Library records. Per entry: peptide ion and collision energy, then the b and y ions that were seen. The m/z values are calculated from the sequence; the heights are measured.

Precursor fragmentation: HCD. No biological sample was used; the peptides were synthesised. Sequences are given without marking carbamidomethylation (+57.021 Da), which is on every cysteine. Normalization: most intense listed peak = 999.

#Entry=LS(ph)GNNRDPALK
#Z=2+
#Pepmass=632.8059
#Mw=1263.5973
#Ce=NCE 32
Product m/z,RA,Annotation
147.113,200,y1+
260.197,190,y2+
331.234,30,y3+
428.287,999,y4+
492.765,100,y9++
543.314,10,y5+
$$$$

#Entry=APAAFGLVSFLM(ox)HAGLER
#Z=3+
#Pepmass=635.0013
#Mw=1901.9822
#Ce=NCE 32
Product m/z,RA,Annotation
169.097,939,b2+
175.119,170,y1+
240.134,999,b3+
273.156,30,y5++
304.162,70,y2+
311.171,400,b4+
341.685,110,y6++
415.203,60,y7++
417.246,60,y3+
458.240,90,b5+
471.745,70,y8++
474.267,360,y4+
515.261,30,b6+
545.304,410,y5+
588.795,360,y10++
628.345,60,b7+
638.329,360,y11++
679.850,20,b13++
682.363,529,y6+
694.871,120,y12++
715.368,20,b14++
723.382,539,y13++
727.414,40,b8+
796.916,420,y14++
800.421,160,b16++
814.446,20,b9+
829.398,250,y7+
832.435,280,y15++
867.953,260,y16++
916.480,30,y17++
942.483,190,y8+
961.514,20,b10+
1089.551,130,y9+
1176.583,360,y10+
1275.651,120,y11+
1388.735,20,y12+
1445.757,20,y13+
$$$$

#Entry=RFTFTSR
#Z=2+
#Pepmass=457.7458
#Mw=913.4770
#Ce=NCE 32
Product m/z,RA,Annotation
175.119,939,y1+
262.151,100,y2+
304.177,90,b2+
327.174,10,b5++
363.199,80,y3+
370.690,10,b6++
405.224,160,b3+
510.267,190,y4+
552.293,320,b4+
611.315,599,y5+
653.341,310,b5+
740.373,350,b6+
758.383,999,y6+
$$$$

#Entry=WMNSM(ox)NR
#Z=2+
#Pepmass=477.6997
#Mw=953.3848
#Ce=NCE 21
Product m/z,RA,Annotation
175.119,30,y1+
289.162,30,y2+
318.127,240,b2+
432.170,40,b3+
436.197,30,y3+
523.229,150,y4+
637.272,999,y5+
768.313,350,y6+
$$$$

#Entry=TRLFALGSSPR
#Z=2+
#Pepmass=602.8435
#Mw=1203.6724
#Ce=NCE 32
Product m/z,RA,Annotation
175.119,329,y1+
258.156,341,b2+
272.172,231,y2+
359.204,61,y3+
371.240,85,b3+
380.229,37,b7++
446.236,85,y4+
503.257,475,y5+
518.309,73,b4+
552.320,231,y10++
589.346,146,b5+
616.341,451,y6+
687.378,536,y7+
702.430,158,b6+
759.451,158,b7+
834.447,621,y8+
846.483,183,b8+
933.515,536,b9+
947.531,999,y9+
1030.568,61,b10+
$$$$

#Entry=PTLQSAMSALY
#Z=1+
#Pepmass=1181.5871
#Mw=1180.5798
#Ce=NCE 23
Product m/z,RA,Annotation
440.250,150,b4+
527.282,60,b5+
598.320,140,b6+
729.360,280,b7+
742.344,30,y7+
816.392,170,b8+
870.403,60,y8+
887.429,529,b9+
983.487,60,y9+
1000.513,999,b10+
$$$$

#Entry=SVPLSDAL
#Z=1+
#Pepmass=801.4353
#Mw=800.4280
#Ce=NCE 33
Product m/z,RA,Annotation
187.108,40,b2+
203.139,100,y2+
284.160,110,b3+
318.166,10,y3+
405.198,80,y4+
518.282,40,y5+
615.335,999,y6+
670.341,20,b7+
$$$$

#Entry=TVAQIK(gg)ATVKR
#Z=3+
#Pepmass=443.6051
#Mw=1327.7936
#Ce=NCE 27
Product m/z,RA,Annotation
175.119,40,y1+
201.123,160,b2+
272.160,10,b3+
303.214,20,y2+
400.219,10,b4+
402.282,10,y3+
408.756,60,y6++
465.298,160,y7++
503.330,50,y4+
529.327,80,y8++
564.846,999,y9++
574.367,110,y5+
614.380,60,y10++
816.505,100,y6+
826.478,10,b7+
929.589,90,y7+
$$$$

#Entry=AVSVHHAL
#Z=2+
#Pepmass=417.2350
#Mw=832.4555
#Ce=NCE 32
Product m/z,RA,Annotation
132.102,90,y1+
171.113,480,b2+
203.139,90,y2+
239.132,50,y4++
258.145,100,b3+
288.666,60,y5++
316.169,50,b6++
332.182,190,y6++
340.198,999,y3+
381.716,70,y7++
477.257,539,y4+
494.272,40,b5+
576.325,120,y5+
631.331,90,b6+
663.357,819,y6+
762.426,60,y7+
$$$$

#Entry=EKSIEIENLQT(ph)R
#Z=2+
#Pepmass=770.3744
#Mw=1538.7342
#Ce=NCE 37
Product m/z,RA,Annotation
175.119,190,y1+
258.145,230,b2+
345.177,310,b3+
458.261,40,b4+
587.304,40,b5+
597.276,40,y4+
700.388,20,b6+
711.319,80,y5+
840.361,70,y6+
953.445,110,y7+
1082.488,100,y8+
1184.616,999,b10+
1195.572,40,y9+
1282.604,100,y10+
$$$$

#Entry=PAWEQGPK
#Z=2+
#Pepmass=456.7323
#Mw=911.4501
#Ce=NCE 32
Product m/z,RA,Annotation
147.113,30,y1+
169.097,320,b2+
244.166,120,y2+
301.187,280,y3+
355.176,50,b3+
429.246,230,y4+
484.219,30,b4+
558.288,250,y5+
669.299,20,b6+
744.367,909,y6+
815.405,999,y7+
$$$$

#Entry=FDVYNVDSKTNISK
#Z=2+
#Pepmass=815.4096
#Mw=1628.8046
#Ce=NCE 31
Product m/z,RA,Annotation
147.113,133,y1+
234.145,533,y2+
263.103,999,b2+
347.229,67,y3+
362.171,733,b3+
461.272,100,y4+
496.275,67,y9++
525.234,67,b4+
553.296,133,y10++
562.320,266,y5+
634.828,433,y11++
639.277,166,b5+
684.362,366,y12++
690.414,100,y6+
738.346,100,b6+
741.875,100,y13++
777.446,400,y7+
892.473,932,y8+
991.542,466,y9+
1105.585,833,y10+
1169.547,33,b10+
1268.648,533,y11+
1283.590,67,b11+
1367.717,100,y12+
1396.674,100,b12+
$$$$

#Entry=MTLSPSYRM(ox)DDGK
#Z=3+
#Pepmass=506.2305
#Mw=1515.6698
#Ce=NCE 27
Product m/z,RA,Annotation
147.113,30,y1+
204.134,240,y2+
233.095,260,b2+
319.161,100,y3+
433.212,20,b4+
494.214,20,y8++
542.740,629,y9++
586.256,629,y10++
642.798,999,y11++
693.322,889,y12++
987.420,30,y8+
1084.473,80,y9+
1171.505,40,y10+
$$$$